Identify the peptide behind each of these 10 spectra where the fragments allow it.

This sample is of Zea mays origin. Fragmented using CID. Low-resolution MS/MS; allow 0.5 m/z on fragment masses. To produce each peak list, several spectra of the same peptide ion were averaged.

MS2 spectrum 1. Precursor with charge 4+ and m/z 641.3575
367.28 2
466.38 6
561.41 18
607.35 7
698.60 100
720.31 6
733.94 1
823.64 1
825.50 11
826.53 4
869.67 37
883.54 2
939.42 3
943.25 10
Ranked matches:
1. (tmt)-HVVLFGGEVDPSDLGHLGAGK(tmt) - probable, 90%
Share of listed intensity explained: 90%
Ion assignments: y4 561.41, y12++ 698.60, y16++ 869.67, y17++ 943.25, b1 367.28, b2 466.38, b5 825.50, b5 iso1 826.53

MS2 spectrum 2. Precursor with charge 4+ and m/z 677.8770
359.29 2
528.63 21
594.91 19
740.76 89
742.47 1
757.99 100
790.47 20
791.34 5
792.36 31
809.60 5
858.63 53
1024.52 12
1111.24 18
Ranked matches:
1. (tmt)-GDANDEK(tmt)NVLSLWFDGLK(tmt) - uncertain, 60%
2. another sequence or form - uncertain, 40%
Ion assignments: b7++ 594.91, b10++ 757.99, b14++ 1024.52, y1-NH3 359.29, y5-H2O 790.47, b11-H2O++ 792.36, y5-H2O iso1 791.34

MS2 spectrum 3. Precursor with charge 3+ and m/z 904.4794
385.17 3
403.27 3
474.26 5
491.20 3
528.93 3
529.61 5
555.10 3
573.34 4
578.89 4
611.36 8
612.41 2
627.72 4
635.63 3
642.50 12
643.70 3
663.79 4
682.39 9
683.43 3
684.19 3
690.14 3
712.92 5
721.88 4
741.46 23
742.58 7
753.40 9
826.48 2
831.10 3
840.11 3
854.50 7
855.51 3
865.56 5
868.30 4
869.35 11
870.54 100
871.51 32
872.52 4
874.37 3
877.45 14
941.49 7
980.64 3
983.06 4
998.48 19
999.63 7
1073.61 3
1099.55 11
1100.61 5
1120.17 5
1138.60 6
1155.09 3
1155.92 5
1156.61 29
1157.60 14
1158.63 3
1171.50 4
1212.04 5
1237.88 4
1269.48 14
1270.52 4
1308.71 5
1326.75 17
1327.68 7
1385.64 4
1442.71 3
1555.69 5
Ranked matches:
1. (tmt)-AVELVEPGM(ox)TLGLGTGSTAAHALDR - secure, 99%
Share of listed intensity explained: 77%
Ion assignments: y3 403.27, y4 474.26, y5 611.36, y6 682.39, y7 753.40, y8 854.50, y9 941.49, y10 998.48, y11 1099.55, y12++ 578.89, y14 1326.75, y14++ 663.79, b4 642.50, b5 741.46, b6 870.54, b9 1171.50, b11 1385.64, b12 1442.71, b12++ 721.88, b22++ 1155.09, b24++ 1269.48, y3-H2O 385.17, y12-H2O 1138.60, y14-H2O 1308.71, b12-H2O++ 712.92, b16-H2O++ or b16-NH3++ 877.45, y12 or y23++ 1156.61, y5 iso1 612.41, b4 iso1 643.70, y6 iso1 683.43, b5 iso1 742.58, y8 iso1 855.51, b6 iso1 871.51, y10 iso1 999.63, y11 iso1 1100.61, y14 iso1 1327.68

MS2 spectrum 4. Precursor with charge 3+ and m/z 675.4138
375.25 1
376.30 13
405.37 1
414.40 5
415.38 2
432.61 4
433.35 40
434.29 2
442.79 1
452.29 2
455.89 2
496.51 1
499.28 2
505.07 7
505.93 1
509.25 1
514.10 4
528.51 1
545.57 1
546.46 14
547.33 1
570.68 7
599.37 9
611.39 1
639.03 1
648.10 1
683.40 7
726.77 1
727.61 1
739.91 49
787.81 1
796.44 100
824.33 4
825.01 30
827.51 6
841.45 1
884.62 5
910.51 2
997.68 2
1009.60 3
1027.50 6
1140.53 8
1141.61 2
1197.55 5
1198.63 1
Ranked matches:
1. (tmt)-AVNNVNSVIGPALIGK(tmt) - secure, 99%
Share of listed intensity explained: 89%
Ion assignments: y1 376.30, y2 433.35, y3 546.46, y6 827.51, y6++ 414.40, y7 884.62, y8 997.68, y8++ 499.28, b8 1027.50, b9 1140.53, b9++ 570.68, b10 1197.55, b10++ 599.37, b12++ 683.40, b13++ 739.91, b14++ 796.44, b15++ 825.01, b6-NH3 824.33, b8-H2O 1009.60, y2 iso1 434.29, y3 iso1 547.33, b9 iso1 1141.61, b10 iso1 1198.63

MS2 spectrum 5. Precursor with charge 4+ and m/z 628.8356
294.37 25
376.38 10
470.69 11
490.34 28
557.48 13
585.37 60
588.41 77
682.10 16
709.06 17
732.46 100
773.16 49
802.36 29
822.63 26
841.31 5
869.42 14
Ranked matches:
1. (tmt)-AQGVFHVDM(ox)IM(ox)LAHNPGGK(tmt) - probable, 90%
Share of listed intensity explained: 71%
Ion assignments: y1 376.38, y3 490.34, y4++ 294.37, y12++ 773.16, y13++ 822.63, b5 732.46, b6 869.42, b12++ 802.36, b4 or y9++ 585.37

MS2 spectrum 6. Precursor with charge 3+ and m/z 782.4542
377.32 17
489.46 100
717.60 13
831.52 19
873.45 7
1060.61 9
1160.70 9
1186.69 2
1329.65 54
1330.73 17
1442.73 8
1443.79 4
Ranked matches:
1. (tmt)-NPINYTQVAVLADDILK(tmt) - probable, 90%
Share of listed intensity explained: 87%
Ion assignments: y2 489.46, y4 717.60, y9 1186.69, b5 831.52, b7 1060.61, b10 1329.65, b11 1442.73, b10 iso1 1330.73, b11 iso1 1443.79

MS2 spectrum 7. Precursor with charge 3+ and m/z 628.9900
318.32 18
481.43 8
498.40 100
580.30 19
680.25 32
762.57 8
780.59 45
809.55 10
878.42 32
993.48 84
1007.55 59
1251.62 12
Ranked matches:
1. (tmt)-TALTYIDADGHWHR - probable, 90%
Share of listed intensity explained: 75%
Ion assignments: y3 498.40, y4++ 318.32, y7 878.42, y8 993.48, b7 1007.55, y3-NH3 481.43, y10-H2O 1251.62, b5-NH3 762.57

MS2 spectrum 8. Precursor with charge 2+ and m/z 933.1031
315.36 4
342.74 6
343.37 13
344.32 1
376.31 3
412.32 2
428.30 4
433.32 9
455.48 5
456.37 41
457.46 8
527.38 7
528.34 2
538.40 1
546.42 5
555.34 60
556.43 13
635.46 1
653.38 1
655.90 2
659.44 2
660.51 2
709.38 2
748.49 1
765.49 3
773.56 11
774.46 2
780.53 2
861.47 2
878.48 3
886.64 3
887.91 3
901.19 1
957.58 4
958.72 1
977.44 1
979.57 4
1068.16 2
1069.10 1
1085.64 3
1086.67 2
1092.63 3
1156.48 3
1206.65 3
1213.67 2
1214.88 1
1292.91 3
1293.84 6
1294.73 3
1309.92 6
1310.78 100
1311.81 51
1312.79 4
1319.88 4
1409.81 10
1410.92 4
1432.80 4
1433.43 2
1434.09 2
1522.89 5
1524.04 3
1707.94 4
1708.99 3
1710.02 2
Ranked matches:
1. (tmt)-LLVPGAQAINLIGK(tmt) - secure, 99%
Share of listed intensity explained: 84%
Ion assignments: y1 376.31, y2 433.32, y3 546.42, y4 659.44, y5 773.56, y6 886.64, y7 957.58, y8 1085.64, y10 1213.67, y11 1310.78, y12 1409.81, y13 1522.89, b1 343.37, b2 456.37, b3 555.34, b6 780.53, b8 979.57, b9 1092.63, b10 1206.65, b11 1319.88, b12 1432.80, y11-NH3 1293.84, a1 315.36, a2 428.30, a3 527.38, b2 iso1 457.46, b3 iso1 556.43, y5 iso1 774.46, y7 iso1 958.72, y8 iso1 1086.67, y11-NH3 iso1 1294.73, y11 iso1 1311.81, y12 iso1 1410.92, y13 iso1 1524.04

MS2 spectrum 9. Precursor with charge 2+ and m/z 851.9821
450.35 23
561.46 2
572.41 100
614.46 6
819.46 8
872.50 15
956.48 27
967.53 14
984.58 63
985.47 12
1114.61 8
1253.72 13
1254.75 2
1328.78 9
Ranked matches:
1. (tmt)-GYYGNSIFPVK(tmt) - probable, 90%
Share of listed intensity explained: 87%
Ion assignments: y3 572.41, y9 1253.72, b2 450.35, b7 984.58, b7-NH3 967.53, b8-NH3 1114.61, a7 956.48, b7 iso1 985.47, y9 iso1 1254.75

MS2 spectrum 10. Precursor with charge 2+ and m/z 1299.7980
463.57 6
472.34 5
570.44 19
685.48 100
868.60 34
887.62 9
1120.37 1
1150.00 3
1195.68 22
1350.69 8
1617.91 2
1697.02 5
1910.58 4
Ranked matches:
1. (tmt)-ALGVDTVPVLVGPVSYLLLSK(tmt) - probable, 90%
Share of listed intensity explained: 80%
Ion assignments: y2 463.57, y20++ 1150.00, b4 570.44, b5 685.48, b12 1350.69, y14-NH3 1697.02, b7-NH3 868.60